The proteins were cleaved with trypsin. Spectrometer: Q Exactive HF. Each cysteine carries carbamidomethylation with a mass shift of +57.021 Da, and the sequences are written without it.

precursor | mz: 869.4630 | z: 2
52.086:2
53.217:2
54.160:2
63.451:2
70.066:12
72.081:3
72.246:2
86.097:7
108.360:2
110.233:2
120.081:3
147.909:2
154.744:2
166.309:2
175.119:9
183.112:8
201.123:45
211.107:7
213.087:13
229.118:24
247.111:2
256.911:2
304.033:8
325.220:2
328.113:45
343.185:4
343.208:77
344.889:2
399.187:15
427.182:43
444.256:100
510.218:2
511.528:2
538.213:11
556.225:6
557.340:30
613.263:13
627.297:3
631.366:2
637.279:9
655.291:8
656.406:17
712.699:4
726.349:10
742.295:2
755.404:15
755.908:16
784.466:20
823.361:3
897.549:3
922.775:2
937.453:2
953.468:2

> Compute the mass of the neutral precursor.
1736.911 Da, from (m/z − 1.00728) × 2.

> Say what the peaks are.
175.119 y1 +R
343.208 y3 +PA
444.256 y4 +T
557.340 y5 +L
656.406 y6 +V
784.466 y7 +Q
897.549 y8 +I
755.404 y13(2+)
229.118 b2 +EV
556.225 b5 +PDD
655.291 b6 +V
211.107 b2-H2O
538.213 b5-H2O
637.279 b6-H2O
823.361 b7-H2O
201.123 a2
627.297 a6
213.087 internal PD
328.113 internal PDD
427.182 internal VPDD
613.263 internal PDDVW
726.349 internal PDDVWI
70.066 imm(P)
72.081 imm(V)
86.097 imm(L/I)
755.908 y13(2+) isotope

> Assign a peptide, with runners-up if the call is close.
  EVPDDVWIQVLTPAR, probability 0.99

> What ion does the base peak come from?
The ion at m/z 444.256 is y4, corresponding to the last 4 residues (TPAR), charge 1+.

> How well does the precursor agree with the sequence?
Theoretical m/z 869.4621; mass error +1.0 ppm.

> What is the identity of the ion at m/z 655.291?
The ion at m/z 655.291 is b6, corresponding to the first 6 residues (EVPDDV), charge 1+.